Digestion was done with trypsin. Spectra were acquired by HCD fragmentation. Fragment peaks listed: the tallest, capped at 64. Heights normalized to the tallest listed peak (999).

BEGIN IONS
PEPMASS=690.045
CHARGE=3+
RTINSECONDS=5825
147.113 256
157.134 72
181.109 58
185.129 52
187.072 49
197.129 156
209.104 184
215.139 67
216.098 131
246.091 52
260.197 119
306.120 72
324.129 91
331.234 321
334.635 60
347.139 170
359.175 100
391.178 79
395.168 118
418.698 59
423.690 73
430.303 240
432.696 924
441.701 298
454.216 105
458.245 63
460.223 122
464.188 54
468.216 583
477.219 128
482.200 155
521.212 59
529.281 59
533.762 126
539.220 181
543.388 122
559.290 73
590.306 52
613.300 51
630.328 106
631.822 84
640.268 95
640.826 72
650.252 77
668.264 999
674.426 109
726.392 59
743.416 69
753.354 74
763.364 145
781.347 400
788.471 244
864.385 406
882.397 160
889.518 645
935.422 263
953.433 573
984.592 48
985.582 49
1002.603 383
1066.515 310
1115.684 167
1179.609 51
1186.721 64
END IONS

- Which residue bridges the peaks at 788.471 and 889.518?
  The step is 101.047; threonine (T) has residue mass 101.048 and matches it.

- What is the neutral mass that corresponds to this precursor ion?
  The calculation (m/z − 1.00728) × 3 returns 2067.113 Da.

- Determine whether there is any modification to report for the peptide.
  None.

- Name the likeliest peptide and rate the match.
  HADASGELTALLTNMLVAIK
Certainty: 99%
Other contenders: none

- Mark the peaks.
  147.113 y1, 260.197 y2, 331.234 y3, 430.303 y4, 543.388 y5, 674.426 y6, 788.471 y7, 889.518 y8, 1002.603 y9, 1115.684 y10, 1186.721 y11, 209.104 b2, 324.129 b3, 395.168 b4, 482.200 b5, 539.220 b6, 668.264 b7, 334.635 b7^2, 781.347 b8, 391.178 b8^2, 882.397 b9, 441.701 b9^2, 953.433 b10, 477.219 b10^2, 1066.515 b11, 533.762 b11^2, 1179.609 b12, 590.306 b12^2, 640.826 b13^2, 763.364 b15^2, 984.592 y9-H2O, 985.582 y9-NH3, 306.120 b3-H2O, 464.188 b5-H2O, 521.212 b6-H2O, 650.252 b7-H2O, 864.385 b9-H2O, 432.696 b9-H2O^2, 935.422 b10-H2O, 468.216 b10-H2O^2, 631.822 b13-H2O^2, 181.109 a2, 640.268 a7, 753.354 a8, 157.134 int(AL-CO), 185.129 int(AL), 187.072 int(AD), 197.129 int(LT-H2O), 215.139 int(LT), 216.098 int(TN), 246.091 int(NM), 347.139 int(TNM), 359.175 int(NML), 458.245 int(NMLV), 460.223 int(LTNM)

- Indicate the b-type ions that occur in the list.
  b2, b3, b4, b5, b6, b7, b8, b9, b10, b11, b12, b13 and b15.

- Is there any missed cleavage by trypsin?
  No.

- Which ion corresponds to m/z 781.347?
  m/z 781.347 represents b8, namely the first 8 residues (HADASGEL), charge 1+.

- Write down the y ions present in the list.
  y1, y2, y3, y4, y5, y6, y7, y8, y9, y10 and y11.